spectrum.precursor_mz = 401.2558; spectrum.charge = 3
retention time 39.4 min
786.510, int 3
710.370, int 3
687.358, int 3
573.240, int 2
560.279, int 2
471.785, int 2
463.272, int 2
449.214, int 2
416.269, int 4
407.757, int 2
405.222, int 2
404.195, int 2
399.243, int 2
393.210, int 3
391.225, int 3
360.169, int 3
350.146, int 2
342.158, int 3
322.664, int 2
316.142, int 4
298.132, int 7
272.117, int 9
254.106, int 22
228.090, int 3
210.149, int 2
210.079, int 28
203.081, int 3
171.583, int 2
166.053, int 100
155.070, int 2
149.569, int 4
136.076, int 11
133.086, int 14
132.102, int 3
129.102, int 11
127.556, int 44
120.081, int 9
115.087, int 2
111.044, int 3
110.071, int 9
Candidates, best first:
#1 IRRLFQQKL 0.90
Molecular formula: C55H96N18O12
Calculated mass: 1200.7455 Da
Explained intensity: 6%
Bonds covered: 3 of 8
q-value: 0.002
Protein match: Histone-lysine N-methyltransferase, H3 lysine-79 specific (DOT1L, Q8TEK3)
Taxon: Homo sapiens
Order not fixed by the main ion series: I1-Q6
Peak identities:
m/z 120.081: imm(F)
m/z 132.102: y1
m/z 399.243: b6-NH3++
m/z 407.757: b6++
m/z 463.272: b7-NH3++
m/z 471.785: b7++

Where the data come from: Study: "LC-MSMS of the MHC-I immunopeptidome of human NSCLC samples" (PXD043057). Sampled organism(s): Homo sapiens. Sample details: material: lung tumor tissue; clinical group: non-small cell lung carcinoma; extract: MHC class I immunoprecipitation (W6/32), eluted peptides. No protease step here; the peptides were measured undigested. The mass spectrometer used for acquisition was orbitrap.